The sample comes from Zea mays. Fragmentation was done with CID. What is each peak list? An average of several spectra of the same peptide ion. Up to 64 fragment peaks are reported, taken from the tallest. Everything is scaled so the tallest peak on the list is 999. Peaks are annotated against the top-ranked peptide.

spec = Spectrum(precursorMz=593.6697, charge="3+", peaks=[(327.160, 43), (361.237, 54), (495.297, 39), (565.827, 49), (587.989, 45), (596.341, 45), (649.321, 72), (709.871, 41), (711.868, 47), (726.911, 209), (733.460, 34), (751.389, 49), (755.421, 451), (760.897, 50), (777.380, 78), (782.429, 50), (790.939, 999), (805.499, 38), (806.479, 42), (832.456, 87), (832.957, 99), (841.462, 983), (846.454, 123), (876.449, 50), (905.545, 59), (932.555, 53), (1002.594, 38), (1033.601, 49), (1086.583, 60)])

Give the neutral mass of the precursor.
1777.987 Da, calculated as (m/z − 1.00728) × 3.

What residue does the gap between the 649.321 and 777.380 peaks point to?
The residue mass of glutamine (Q) is 128.059, which matches the gap of 128.059.

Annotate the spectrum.
361.237 (y3 +TLK) | 649.321 (y5 +C[Carbamidomethyl]Q) | 777.380 (y6 +Q) | 876.449 (y7 +V) | 1086.583 (y9 +PI) | 726.911 (y12++ +PLR) | 755.421 (y13++ +G) | 790.939 (y14++ +A) | 841.462 (y15++ +T) | 327.160 (b4) | 1002.594 (b10) | 565.827 (b11++ +Q) | 709.871 (b13++ +C[Carbamidomethyl]Q) | 782.429 (y14-NH3++) | 832.456 (y15-H2O++) | 751.389 (b14-H2O++) | 587.989 (precursor-NH3+++) | 832.957 (y15-H2O++ iso1)

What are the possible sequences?
PTAGPLRPIVQC[Carbamidomethyl]QTLK (0.99)

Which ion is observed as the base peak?
The peak at m/z 790.939 comes from y14++, that is, the last 14 residues (AGPLRPIVQCQTLK), charge 2+.

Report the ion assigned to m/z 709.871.
The ion b13++ accounts for m/z 709.871: the first 13 residues (PTAGPLRPIVQCQ), charge 2+.

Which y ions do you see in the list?
y3, y5, y6, y7, y9, y12, y13, y14 and y15.